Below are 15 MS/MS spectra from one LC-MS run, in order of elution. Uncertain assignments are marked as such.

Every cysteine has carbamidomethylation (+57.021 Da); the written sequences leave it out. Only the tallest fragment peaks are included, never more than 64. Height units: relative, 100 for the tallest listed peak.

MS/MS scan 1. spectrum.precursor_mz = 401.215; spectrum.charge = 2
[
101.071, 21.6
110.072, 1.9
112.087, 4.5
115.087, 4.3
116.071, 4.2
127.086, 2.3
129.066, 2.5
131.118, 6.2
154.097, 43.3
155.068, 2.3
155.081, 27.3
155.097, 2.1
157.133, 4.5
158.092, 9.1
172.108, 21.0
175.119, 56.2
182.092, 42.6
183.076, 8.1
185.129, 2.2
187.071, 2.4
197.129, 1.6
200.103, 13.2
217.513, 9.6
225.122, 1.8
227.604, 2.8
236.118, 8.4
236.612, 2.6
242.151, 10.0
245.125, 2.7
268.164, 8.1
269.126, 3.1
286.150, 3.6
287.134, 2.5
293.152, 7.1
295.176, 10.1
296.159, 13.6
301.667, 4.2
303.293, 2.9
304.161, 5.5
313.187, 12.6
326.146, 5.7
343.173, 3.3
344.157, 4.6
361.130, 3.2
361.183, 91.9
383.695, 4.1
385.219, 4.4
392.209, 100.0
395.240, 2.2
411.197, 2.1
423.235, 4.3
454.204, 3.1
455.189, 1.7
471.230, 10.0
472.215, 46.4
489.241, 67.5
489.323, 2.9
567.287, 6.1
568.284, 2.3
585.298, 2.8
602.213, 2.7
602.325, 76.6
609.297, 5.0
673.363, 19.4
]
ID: QALQGER - secure, 99%
Assignments: 101.071: a1 | 112.087: R-NH3 immonium | 157.133: int AL-CO | 158.092: y1-NH3 | 172.108: a2 | 175.119: y1 | 182.092: b2-H2O | 183.076: b2-NH3 | 185.129: int AL | 187.071: int GE | 200.103: b2 | 236.118: y4-H2O++ | 236.612: y4-NH3++ | 242.151: int LQ | 245.125: y4++ | 286.150: y2-H2O | 287.134: y2-NH3 | 293.152: y5-NH3++ | 295.176: b3-H2O | 296.159: b3-NH3 | 301.667: y5++ | 304.161: y2 | 313.187: b3 | 343.173: y3-H2O | 344.157: y3-NH3 | 361.183: y3 | 392.209: prec-H2O++ | 423.235: b4-H2O | 471.230: y4-H2O | 472.215: y4-NH3 | 489.241: y4 | 585.298: y5-NH3 | 602.325: y5 | 609.297: b6-H2O | 673.363: y6

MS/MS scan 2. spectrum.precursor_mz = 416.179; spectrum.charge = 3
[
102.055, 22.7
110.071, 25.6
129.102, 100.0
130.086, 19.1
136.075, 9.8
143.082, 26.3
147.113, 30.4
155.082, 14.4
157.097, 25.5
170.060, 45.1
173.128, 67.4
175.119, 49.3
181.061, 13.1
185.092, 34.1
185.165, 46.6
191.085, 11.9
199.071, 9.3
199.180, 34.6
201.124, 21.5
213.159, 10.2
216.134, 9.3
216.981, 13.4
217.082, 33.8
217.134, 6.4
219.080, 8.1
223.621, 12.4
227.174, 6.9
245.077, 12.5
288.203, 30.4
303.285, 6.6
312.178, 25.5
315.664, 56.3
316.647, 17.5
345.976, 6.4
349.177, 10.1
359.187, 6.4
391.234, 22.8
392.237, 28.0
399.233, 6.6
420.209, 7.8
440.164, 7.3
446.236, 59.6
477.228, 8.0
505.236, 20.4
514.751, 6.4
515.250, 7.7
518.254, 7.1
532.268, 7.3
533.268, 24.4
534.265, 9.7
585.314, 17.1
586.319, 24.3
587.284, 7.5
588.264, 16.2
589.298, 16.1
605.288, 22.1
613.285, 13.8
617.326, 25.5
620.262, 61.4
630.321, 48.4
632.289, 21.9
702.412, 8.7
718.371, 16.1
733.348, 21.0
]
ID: none found

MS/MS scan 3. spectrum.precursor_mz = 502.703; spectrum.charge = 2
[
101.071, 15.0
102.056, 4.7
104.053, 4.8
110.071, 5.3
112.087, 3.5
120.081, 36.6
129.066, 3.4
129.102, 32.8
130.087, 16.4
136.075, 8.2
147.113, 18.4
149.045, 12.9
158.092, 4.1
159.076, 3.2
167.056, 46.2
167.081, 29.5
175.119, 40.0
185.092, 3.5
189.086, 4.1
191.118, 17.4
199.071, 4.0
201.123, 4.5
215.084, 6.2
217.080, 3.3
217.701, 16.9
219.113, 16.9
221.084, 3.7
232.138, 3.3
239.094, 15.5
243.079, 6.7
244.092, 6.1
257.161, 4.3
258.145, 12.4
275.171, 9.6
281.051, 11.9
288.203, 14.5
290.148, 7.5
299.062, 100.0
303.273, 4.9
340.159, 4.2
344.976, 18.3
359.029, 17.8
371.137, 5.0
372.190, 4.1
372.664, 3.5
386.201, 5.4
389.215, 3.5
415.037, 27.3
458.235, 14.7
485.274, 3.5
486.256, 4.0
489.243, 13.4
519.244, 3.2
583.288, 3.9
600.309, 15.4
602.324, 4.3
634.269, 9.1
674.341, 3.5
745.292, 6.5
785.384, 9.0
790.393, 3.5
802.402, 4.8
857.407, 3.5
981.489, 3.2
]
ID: [-17.0265]-QMQDDEQK - probable, 90%
Assignments: 101.071: Q immonium | 102.056: E immonium | 104.053: M immonium | 129.102: y1-H2O | 130.087: y1-NH3 | 147.113: y1 | 215.084: a2 | 243.079: b2 | 257.161: y2-H2O | 258.145: y2-NH3 | 275.171: y2 | 371.137: b3 | 372.664: y6-H2O++ | 386.201: y3-H2O | 519.244: y4 | 634.269: y5

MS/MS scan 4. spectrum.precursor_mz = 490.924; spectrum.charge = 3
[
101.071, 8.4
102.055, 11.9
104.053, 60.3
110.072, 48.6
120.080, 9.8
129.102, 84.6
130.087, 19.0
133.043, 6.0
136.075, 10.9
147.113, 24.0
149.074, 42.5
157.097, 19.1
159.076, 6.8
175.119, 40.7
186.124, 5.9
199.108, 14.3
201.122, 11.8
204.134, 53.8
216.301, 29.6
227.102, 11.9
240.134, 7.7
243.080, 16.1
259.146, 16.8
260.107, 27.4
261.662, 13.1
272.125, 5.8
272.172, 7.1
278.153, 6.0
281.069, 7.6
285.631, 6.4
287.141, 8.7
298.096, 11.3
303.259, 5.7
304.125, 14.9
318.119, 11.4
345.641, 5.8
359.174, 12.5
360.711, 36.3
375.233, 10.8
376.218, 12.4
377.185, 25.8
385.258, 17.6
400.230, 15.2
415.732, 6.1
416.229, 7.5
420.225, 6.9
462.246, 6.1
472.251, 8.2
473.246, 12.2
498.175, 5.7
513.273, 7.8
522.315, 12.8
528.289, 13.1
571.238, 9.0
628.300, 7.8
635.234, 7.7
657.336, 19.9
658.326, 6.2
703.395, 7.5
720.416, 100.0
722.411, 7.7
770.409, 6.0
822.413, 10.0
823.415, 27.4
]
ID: QHHGQLLEQPQR - probable, 90%
Assignments: 101.071: a1 | 102.055: E immonium | 110.072: H immonium | 175.119: y1 | 285.631: b5-H2O++ | 400.230: y3 | 528.289: y4 | 571.238: b5-NH3 | 657.336: y5 | 770.409: y6
Probable co-eluting peptide: CHAEHTPEEEIDHTGAK, 4+, precursor 490.97. Ions: 147.113: y1 | 298.096: b2 | 376.218: y4 | 498.175: b4 | 628.300: y6 | 635.234: b5

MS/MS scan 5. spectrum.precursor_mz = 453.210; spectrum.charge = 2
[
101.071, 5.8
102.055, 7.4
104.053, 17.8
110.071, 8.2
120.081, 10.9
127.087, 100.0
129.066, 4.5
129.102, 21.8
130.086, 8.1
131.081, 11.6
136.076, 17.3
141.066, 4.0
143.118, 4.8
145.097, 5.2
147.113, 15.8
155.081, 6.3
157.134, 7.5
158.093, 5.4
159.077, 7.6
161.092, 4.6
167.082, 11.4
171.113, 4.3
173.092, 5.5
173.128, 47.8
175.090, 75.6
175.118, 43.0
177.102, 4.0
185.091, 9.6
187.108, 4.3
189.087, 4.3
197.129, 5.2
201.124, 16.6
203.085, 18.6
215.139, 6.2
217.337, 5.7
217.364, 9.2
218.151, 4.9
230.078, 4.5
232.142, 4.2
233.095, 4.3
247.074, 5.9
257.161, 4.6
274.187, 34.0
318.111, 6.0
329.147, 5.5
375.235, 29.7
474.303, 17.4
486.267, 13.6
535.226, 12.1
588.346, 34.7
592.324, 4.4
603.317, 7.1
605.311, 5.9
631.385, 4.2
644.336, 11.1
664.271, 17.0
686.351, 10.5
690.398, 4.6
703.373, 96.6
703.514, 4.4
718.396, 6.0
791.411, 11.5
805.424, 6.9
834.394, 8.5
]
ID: AGLENMDR - probable, 90%
Assignments: 101.071: a2 | 102.055: E immonium | 104.053: M immonium | 129.066: b2 | 158.093: y1-NH3 | 175.118: y1 | 535.226: y4 | 664.271: y5

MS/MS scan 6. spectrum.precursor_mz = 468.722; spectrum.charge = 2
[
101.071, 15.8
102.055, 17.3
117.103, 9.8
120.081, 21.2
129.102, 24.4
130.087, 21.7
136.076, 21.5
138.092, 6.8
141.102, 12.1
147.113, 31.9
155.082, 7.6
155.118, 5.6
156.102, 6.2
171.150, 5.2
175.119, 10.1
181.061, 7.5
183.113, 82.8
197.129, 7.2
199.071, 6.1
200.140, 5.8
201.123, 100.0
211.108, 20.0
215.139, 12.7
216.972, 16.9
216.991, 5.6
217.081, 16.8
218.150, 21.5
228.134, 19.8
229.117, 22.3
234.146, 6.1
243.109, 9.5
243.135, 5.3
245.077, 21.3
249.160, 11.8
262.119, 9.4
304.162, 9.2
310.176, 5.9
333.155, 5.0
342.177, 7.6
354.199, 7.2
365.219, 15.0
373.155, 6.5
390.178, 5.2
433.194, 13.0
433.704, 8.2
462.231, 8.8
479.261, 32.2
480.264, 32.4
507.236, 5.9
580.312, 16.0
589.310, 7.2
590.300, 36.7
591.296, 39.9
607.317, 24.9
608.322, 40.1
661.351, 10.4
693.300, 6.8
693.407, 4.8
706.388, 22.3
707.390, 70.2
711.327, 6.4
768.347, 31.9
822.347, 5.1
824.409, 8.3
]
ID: APGGFMSNR - probable, 90%
Assignments: 120.081: F immonium | 141.102: a2 | 175.119: y1 | 507.236: y4 | 693.300: y6-H2O | 711.327: y6 | 768.347: y7
Probable co-eluting peptide: EVVQNFAK, 2+, precursor 467.75. Ions: 147.113: y1 | 218.150: y2 | 229.117: b2 | 365.219: y3 | 479.261: y4 | 607.317: y5 | 706.388: y6

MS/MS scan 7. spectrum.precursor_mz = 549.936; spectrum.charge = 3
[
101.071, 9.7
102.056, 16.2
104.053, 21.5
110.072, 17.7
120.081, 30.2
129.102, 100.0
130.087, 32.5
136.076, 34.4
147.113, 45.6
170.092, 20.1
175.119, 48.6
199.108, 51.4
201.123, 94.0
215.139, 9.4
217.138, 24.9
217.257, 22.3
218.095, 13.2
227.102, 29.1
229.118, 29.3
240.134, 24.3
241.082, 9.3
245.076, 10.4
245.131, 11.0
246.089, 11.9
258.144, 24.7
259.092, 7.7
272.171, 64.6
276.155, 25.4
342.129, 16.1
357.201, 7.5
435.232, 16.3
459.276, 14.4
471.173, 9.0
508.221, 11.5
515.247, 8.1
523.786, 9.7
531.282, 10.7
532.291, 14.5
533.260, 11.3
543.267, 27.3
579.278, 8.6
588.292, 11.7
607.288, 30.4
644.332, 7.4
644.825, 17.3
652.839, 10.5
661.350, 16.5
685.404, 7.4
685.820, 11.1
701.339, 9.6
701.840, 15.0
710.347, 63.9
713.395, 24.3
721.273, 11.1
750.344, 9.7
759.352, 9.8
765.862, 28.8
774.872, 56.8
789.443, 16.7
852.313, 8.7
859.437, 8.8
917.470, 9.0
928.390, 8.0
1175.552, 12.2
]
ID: DLMLEESDKTHTTK - probable, 90%
Assignments: 102.056: E immonium | 104.053: M immonium | 110.072: H immonium | 129.102: y1-H2O | 130.087: y1-NH3 | 147.113: y1 | 201.123: a2 | 229.118: b2 | 515.247: y9-NH3++ | 579.278: y10-H2O++ | 588.292: y10++ | 644.825: y11++ | 701.339: y12-H2O++ | 701.840: y12-NH3++ | 710.347: y12++ | 917.470: y8 | 1175.552: y10

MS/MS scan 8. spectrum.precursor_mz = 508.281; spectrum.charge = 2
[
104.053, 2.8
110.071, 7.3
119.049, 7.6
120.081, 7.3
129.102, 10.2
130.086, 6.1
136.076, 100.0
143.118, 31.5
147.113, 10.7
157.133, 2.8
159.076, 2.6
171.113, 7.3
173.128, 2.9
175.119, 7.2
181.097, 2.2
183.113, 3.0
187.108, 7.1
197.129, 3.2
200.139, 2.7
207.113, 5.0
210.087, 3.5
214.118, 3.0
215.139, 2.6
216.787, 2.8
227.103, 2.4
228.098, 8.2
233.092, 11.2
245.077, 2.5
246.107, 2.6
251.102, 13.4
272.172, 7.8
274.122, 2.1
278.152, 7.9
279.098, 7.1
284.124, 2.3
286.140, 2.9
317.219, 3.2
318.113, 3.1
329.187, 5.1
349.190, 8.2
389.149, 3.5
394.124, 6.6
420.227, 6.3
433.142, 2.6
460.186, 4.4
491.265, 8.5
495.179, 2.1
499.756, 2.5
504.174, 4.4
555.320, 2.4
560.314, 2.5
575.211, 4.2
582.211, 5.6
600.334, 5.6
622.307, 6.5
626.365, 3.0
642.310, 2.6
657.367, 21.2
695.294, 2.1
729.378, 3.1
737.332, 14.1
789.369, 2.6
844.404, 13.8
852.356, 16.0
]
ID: ASSLPGSLQR - uncertain, 45%
Assignments: 159.076: b2 | 175.119: y1 | 228.098: b3-H2O | 246.107: b3 | 329.187: y6++ | 560.314: y5 | 657.367: y6
Probable co-eluting peptide: YDDMAAAMK, 2+, precursor 508.22. Ions: 147.113: y1 | 278.152: y2 | 279.098: b2 | 349.190: y3 | 394.124: b3 | 420.227: y4 | 491.265: y5 | 622.307: y6 | 737.332: y7 | 852.356: y8

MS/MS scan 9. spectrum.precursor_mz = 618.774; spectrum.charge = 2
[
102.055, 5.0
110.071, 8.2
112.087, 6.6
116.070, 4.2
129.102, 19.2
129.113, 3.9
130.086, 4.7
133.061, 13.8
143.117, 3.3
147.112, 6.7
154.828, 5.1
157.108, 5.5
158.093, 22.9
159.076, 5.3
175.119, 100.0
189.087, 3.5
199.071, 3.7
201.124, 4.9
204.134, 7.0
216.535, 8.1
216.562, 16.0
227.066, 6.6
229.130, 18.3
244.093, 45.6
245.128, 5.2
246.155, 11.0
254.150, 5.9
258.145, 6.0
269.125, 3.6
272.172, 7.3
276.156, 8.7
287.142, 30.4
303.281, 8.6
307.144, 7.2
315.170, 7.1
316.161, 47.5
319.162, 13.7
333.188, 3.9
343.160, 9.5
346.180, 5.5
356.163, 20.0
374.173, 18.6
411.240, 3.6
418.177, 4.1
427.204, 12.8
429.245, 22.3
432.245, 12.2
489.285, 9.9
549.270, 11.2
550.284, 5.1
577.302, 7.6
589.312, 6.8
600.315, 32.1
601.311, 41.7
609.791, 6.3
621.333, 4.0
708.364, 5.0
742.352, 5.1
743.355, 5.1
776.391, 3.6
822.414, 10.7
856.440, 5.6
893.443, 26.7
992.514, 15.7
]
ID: no reliable match
A peptide near this m/z would explain some peaks: DQVANSAFVER, 2+, precursor 618.30. Ions: 175.119: y1 | 244.093: b2 | 343.160: b3 | 621.333: y5 | 708.364: y6 | 822.414: y7 | 893.443: y8 | 992.514: y9

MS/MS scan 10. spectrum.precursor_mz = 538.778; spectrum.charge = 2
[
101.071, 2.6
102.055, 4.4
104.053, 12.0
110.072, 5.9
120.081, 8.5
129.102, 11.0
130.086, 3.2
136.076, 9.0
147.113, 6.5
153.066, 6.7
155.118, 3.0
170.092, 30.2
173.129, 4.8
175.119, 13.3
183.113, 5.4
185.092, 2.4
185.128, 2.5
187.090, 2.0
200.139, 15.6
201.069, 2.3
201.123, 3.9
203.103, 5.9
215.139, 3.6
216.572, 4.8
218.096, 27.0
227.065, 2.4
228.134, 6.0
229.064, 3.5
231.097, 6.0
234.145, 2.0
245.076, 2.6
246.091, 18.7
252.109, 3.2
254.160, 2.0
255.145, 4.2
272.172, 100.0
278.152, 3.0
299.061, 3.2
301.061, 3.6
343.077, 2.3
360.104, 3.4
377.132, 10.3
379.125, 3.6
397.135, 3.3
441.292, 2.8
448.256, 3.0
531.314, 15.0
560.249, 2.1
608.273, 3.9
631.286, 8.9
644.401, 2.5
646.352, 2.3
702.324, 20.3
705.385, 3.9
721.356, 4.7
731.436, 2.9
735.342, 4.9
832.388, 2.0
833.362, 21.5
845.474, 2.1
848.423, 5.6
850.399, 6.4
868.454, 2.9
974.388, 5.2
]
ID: EDTSLPSLSK - probable, 90%
Assignments: 102.055: a1 | 129.102: y1-H2O | 130.086: y1-NH3 | 147.113: y1 | 227.065: b2-H2O | 234.145: y2 | 245.076: b2 | 531.314: y5 | 644.401: y6 | 731.436: y7

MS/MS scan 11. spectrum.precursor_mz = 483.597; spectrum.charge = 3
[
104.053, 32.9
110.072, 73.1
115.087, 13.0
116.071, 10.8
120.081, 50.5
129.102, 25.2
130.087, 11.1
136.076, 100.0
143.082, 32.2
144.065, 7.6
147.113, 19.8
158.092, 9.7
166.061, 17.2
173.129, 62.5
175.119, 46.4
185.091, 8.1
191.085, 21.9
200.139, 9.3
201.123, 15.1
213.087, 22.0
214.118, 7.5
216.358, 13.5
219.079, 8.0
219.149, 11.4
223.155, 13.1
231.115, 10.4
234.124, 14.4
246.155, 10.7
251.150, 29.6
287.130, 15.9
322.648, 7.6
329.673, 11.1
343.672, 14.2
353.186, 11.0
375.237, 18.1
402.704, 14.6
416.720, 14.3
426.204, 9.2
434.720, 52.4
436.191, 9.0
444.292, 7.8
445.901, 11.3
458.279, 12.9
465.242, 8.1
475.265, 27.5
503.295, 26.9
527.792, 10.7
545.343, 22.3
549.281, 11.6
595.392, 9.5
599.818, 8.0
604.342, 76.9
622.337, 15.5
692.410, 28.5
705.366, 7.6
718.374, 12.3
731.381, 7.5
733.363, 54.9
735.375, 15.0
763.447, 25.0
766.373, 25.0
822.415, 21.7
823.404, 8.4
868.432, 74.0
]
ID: LHGSPGHAFTLVGR - secure, 99%
Assignments: 110.072: H immonium | 120.081: F immonium | 158.092: y1-NH3 | 175.119: y1 | 223.155: a2 | 251.150: b2 | 343.672: b7++ | 444.292: y4 | 445.901: y13+++ | 527.792: y10++ | 545.343: y5 | 549.281: b6 | 599.818: y12++ | 692.410: y6 | 763.447: y7

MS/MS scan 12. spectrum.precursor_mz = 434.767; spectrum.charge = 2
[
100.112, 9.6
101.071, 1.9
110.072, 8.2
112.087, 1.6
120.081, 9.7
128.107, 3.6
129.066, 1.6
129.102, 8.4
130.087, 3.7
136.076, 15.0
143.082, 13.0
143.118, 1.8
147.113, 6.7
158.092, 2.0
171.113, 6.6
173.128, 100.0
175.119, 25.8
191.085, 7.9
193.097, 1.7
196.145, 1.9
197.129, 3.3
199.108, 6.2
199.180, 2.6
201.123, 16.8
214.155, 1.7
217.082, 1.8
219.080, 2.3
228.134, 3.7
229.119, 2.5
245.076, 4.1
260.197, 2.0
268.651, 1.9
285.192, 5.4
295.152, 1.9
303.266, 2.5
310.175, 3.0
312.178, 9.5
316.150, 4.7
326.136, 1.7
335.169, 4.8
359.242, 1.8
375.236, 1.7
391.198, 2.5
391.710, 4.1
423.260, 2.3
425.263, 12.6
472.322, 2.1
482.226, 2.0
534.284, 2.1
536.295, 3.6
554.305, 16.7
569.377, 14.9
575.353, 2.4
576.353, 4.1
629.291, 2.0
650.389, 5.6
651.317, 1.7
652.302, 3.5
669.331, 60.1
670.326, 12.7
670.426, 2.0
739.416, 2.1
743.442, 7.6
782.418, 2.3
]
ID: TPTPLALR - probable, 90%
Assignments: 112.087: R-NH3 immonium | 158.092: y1-NH3 | 171.113: a2 | 175.119: y1 | 199.108: b2 | 285.192: y5++ | 359.242: y3 | 375.236: y7-H2O++ | 472.322: y4 | 569.377: y5 | 670.426: y6

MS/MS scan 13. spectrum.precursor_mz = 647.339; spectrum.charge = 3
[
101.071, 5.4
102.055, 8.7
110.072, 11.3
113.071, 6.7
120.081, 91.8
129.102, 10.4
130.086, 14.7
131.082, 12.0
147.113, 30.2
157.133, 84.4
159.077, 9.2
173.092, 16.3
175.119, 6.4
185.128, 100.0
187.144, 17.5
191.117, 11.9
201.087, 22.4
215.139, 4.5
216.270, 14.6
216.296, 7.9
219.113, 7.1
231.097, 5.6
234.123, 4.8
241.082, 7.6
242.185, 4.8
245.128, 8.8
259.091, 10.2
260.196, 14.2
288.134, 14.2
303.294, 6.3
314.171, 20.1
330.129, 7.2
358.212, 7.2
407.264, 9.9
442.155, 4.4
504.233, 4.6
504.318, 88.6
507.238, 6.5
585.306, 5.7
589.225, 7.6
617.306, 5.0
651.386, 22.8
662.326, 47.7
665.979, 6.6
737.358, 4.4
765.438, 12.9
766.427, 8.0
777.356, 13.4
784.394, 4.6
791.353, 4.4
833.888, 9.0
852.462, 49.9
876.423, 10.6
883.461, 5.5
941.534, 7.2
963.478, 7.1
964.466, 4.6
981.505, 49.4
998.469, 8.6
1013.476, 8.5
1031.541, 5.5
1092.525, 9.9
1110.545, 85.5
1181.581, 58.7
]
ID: no confident match
A peptide near this m/z would explain some peaks: IAEESNFPFIK, 2+, precursor 647.84. Ions: 147.113: y1 | 185.128: b2 | 260.196: y2 | 314.171: b3 | 407.264: y3 | 504.318: y4 | 651.386: y5 | 791.353: b7 | 852.462: y7 | 981.505: y8 | 1110.545: y9 | 1181.581: y10

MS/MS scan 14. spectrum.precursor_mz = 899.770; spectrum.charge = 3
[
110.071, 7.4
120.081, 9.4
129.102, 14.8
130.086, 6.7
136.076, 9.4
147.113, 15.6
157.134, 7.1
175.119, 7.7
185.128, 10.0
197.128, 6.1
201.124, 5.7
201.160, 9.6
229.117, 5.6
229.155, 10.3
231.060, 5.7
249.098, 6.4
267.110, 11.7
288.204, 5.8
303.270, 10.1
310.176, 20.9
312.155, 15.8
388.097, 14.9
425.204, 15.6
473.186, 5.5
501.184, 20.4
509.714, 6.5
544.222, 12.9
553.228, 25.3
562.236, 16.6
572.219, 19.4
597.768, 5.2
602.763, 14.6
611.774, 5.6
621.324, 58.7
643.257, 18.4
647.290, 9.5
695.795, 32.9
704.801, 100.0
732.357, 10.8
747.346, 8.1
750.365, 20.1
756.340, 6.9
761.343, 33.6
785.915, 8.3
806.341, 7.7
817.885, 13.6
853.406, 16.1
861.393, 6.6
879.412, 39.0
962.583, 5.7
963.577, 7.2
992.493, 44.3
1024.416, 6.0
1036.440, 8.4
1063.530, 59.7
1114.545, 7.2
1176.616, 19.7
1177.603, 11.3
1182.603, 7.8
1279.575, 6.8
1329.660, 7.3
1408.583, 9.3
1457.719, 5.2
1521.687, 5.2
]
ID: EHSSEHVTESVADLLALEEPVDYK - secure, 99%
Assignments: 110.071: H immonium | 129.102: y1-H2O | 130.086: y1-NH3 | 136.076: Y immonium | 147.113: y1 | 157.134: int LA-CO | 185.128: int LA | 197.128: int PV | 201.124: int VT | 229.117: int DL | 249.098: b2-H2O | 267.110: b2 | 310.176: y2 | 312.155: int PVD | 425.204: y3 | 509.714: b9-H2O++ | 553.228: b10-H2O++ | 562.236: b10++ | 602.763: b11-H2O++ | 611.774: b11++ | 621.324: y5 | 647.290: b12++ | 695.795: b13-H2O++ | 704.801: b13++ | 732.357: y6-H2O | 750.365: y6 | 761.343: b14++ | 806.341: b7 | 817.885: b15++ | 853.406: b16++ | 861.393: y7-H2O | 879.412: y7 | 992.493: y8 | 1036.440: b9 | 1063.530: y9 | 1176.616: y10 | 1408.583: b13 | 1521.687: b14

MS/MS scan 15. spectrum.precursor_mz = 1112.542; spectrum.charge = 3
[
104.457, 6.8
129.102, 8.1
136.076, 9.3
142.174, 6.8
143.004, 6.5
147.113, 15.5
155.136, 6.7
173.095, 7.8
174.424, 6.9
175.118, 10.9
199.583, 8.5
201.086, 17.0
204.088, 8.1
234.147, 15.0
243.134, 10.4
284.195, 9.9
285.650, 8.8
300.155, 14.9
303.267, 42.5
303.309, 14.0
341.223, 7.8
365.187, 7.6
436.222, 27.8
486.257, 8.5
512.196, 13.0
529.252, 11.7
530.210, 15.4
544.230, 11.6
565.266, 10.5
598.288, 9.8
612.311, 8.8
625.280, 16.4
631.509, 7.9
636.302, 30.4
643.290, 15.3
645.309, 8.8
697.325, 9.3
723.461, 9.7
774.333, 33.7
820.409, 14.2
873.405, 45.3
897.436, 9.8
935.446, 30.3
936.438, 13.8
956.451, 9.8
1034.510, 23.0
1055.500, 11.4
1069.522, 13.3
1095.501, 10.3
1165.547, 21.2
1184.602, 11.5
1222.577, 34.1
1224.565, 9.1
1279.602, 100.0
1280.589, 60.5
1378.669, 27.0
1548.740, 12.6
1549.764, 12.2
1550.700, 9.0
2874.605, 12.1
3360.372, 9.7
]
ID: EAVDDIMVTLNEAASEVGLVGGMVDAIAEAMSK - secure, 99%
Assignments: 129.102: y1-H2O | 147.113: y1 | 173.095: a2 | 201.086: b2 | 234.147: y2 | 300.155: b3 | 365.187: y3 | 436.222: y4 | 512.196: b5-H2O | 530.210: b5 | 565.266: y5 | 625.280: b6-H2O | 636.302: y6 | 643.290: b6 | 774.333: b7 | 820.409: y8 | 873.405: b8 | 935.446: y9 | 956.451: b9-H2O | 1034.510: y10 | 1069.522: b10-H2O | 1165.547: y11 | 1222.577: y12 | 1279.602: y13 | 1378.669: y14

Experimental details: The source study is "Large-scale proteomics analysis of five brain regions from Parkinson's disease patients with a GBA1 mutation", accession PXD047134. Sampled organism(s): Homo sapiens. Sample details: material: brain tissue; clinical group: control. Proteolytic enzyme: trypsin. Mass spectrometer Q Exactive HF, fragmentation HCD.